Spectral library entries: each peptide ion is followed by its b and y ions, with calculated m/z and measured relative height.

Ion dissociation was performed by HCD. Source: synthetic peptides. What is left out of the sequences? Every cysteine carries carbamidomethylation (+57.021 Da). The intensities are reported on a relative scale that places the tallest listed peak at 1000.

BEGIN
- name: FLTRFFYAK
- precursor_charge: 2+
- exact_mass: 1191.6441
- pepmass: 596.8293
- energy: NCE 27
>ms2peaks
147.11 ... 754 <y1>
218.15 ... 561 <y2>
261.16 ... 117 <b2>
362.21 ... 15 <b3>
381.21 ... 184 <y3>
406.73 ... 55 <b6^2>
466.75 ... 96 <y7^2>
488.26 ... 54 <b7^2>
518.31 ... 81 <b4>
523.30 ... 90 <y8^2>
528.28 ... 48 <y4>
665.38 ... 77 <b5>
675.35 ... 50 <y5>
812.45 ... 441 <b6>
831.45 ... 41 <y6>
932.50 ... 329 <y7>
975.51 ... 722 <b7>
1045.58 ... 44 <y8>
1046.55 ... 1000 <b8>
END

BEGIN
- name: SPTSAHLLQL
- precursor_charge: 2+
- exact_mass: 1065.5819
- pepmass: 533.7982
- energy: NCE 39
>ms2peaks
132.10 ... 1000 <y1>
185.09 ... 746 <b2>
260.16 ... 259 <y2>
286.14 ... 142 <b3>
291.14 ... 297 <b6^2>
347.68 ... 158 <b7^2>
373.17 ... 44 <b4>
373.24 ... 30 <y3>
404.22 ... 39 <b8^2>
444.21 ... 175 <b5>
468.25 ... 21 <b9^2>
581.27 ... 996 <b6>
694.35 ... 821 <b7>
781.46 ... 55 <y7>
807.44 ... 288 <b8>
882.50 ... 131 <y8>
935.49 ... 62 <b9>
END

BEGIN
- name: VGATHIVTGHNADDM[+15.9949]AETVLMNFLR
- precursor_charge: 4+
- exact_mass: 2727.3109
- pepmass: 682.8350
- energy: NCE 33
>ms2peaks
157.10 ... 53 <b2>
175.12 ... 205 <y1>
228.13 ... 177 <b3>
288.20 ... 61 <y2>
329.18 ... 43 <b4>
397.22 ... 53 <y6^2>
435.27 ... 88 <y3>
463.56 ... 73 <b14^3>
466.24 ... 101 <b5>
512.57 ... 95 <b15^3>
544.29 ... 64 <b11^2>
549.31 ... 549 <y4>
579.32 ... 170 <b6>
579.80 ... 59 <b12^2>
612.94 ... 77 <b18^3>
637.32 ... 76 <b13^2>
678.39 ... 85 <b7>
680.35 ... 929 <y5>
683.66 ... 288 <b20^3>
684.32 ... 44 <y18^3>
694.83 ... 475 <b14^2>
768.35 ... 620 <b15^2>
793.44 ... 1000 <y6>
803.87 ... 359 <b16^2>
868.39 ... 283 <b17^2>
878.41 ... 80 <y15^2>
892.51 ... 227 <y7>
918.91 ... 102 <b18^2>
993.55 ... 258 <y8>
END